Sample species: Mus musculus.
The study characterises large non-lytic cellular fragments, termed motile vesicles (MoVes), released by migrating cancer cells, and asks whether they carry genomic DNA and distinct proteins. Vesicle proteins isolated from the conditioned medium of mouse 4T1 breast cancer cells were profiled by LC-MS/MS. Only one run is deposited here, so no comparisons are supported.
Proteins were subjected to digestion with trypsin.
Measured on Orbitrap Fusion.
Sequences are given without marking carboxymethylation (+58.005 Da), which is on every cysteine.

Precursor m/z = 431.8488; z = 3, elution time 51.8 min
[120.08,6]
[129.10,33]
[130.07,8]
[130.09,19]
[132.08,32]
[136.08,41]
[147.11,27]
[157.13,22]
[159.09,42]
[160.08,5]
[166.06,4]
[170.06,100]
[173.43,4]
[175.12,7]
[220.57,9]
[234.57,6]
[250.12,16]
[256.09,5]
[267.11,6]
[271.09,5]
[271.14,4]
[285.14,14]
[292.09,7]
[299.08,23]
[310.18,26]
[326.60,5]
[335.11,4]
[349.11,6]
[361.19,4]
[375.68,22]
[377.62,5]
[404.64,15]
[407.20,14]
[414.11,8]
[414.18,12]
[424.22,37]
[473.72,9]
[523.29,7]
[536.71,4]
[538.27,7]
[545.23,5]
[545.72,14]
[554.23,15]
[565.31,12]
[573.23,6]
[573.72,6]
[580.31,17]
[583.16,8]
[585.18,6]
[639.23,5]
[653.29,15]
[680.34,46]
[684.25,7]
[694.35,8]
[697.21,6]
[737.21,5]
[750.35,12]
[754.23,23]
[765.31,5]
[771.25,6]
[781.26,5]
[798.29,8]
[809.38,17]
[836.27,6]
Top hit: WCHDNGVNYK (high, 99%)
Mods: only the fixed ones
Calculated mass: 1292.5244 Da
Precursor error: +0.1 ppm
Explained intensity: 44%
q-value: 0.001
Measured neutral mass: 1292.525 Da
Stretches of unproven order: none
Peaks accounted for: y(1)-H2O (129.10) | y(1)-NH3 (130.09) | immonium Y (136.08) | y(1) (147.11) | immonium W (159.09) | internal NGV (271.14) | y(2) (310.18) | b(5)-NH3^2 (349.11) | b(6)-NH3^2 (377.62) | y(3)-NH3 (407.20) | internal CHD (414.11) | y(3) (424.22) | y(8)^2 (473.72) | y(4) (523.29) | y(9)-H2O^2 (545.23) | y(9)-NH3^2 (545.72) | y(9)^2 (554.23) | y(5) (580.31) | y(6) (694.35) | b(5)-NH3 (697.21) | b(6)-NH3 (754.23) | b(6) (771.25) | y(7) (809.38)